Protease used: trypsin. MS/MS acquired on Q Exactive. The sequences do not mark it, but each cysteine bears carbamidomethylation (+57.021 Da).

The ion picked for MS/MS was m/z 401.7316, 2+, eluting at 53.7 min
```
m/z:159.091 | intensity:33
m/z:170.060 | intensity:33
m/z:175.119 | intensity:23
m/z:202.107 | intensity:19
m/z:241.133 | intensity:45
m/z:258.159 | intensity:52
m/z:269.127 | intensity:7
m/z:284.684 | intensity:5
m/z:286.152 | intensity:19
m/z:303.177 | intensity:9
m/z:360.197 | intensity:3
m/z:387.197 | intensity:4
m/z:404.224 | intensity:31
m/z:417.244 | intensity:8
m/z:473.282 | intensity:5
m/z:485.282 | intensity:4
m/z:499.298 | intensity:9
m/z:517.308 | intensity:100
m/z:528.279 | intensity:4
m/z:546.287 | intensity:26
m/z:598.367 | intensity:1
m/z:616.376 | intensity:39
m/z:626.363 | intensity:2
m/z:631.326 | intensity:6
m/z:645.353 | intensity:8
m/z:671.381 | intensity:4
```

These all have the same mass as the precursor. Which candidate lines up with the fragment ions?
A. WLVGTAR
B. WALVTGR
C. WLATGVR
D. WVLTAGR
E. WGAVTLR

Option D. Matching b and y ions: 3 for A, 2 for B, 2 for C, 6 for D and 2 for E.

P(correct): 0.99
Annotated peaks:
m/z 159.091: imm. W
m/z 175.119: y1
m/z 258.159: a2
m/z 286.152: b2
m/z 303.177: y3
m/z 387.197: y4-17
m/z 404.224: y4
m/z 499.298: y5-18
m/z 517.308: y5
m/z 598.367: y6-18
m/z 616.376: y6